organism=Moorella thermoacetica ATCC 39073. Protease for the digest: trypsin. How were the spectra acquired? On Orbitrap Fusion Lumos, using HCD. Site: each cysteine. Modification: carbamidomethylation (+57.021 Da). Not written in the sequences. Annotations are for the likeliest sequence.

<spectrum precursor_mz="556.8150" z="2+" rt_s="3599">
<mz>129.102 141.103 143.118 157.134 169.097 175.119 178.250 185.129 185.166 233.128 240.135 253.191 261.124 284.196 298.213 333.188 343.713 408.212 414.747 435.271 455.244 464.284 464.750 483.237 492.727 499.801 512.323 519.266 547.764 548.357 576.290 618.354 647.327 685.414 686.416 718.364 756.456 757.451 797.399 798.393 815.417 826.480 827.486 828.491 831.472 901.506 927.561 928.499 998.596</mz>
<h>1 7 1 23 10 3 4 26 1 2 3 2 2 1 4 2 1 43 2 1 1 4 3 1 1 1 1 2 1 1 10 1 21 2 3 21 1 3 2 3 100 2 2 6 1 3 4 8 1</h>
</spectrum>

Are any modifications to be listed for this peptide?
No reportable modification.

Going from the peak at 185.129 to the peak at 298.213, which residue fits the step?
The gap amounts to 113.084; the matching residue is leucine or isoleucine (L/I) at residue mass 113.084.

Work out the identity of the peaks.
m/z 175.12: y1 +R
m/z 333.19: y3 +GT
m/z 519.27: y4 +W
m/z 576.29: y5 +G
m/z 647.33: y6 +A
m/z 718.36: y7 +A
m/z 815.42: y8 +P
m/z 408.21: y8++
m/z 928.50: y9 +I
m/z 464.75: y9++
m/z 185.13: b2 +AI
m/z 298.21: b3 +I
m/z 797.40: y8-H2O
m/z 798.39: y8-NH3
m/z 157.13: a2
m/z 141.10: internal PA-CO
m/z 169.10: internal PA
m/z 240.14: internal PAA
m/z 483.24: internal PAAGW

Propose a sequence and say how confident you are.
AIIPAAGWGTR
Assignment confidence: 99%
Further peaks fit a co-eluting peptide: LAVAAHLLFR (2+, m/z 555.84): b3 284.20, y3 435.27, y4 548.36, y5 685.41, y6 756.46, y7 827.49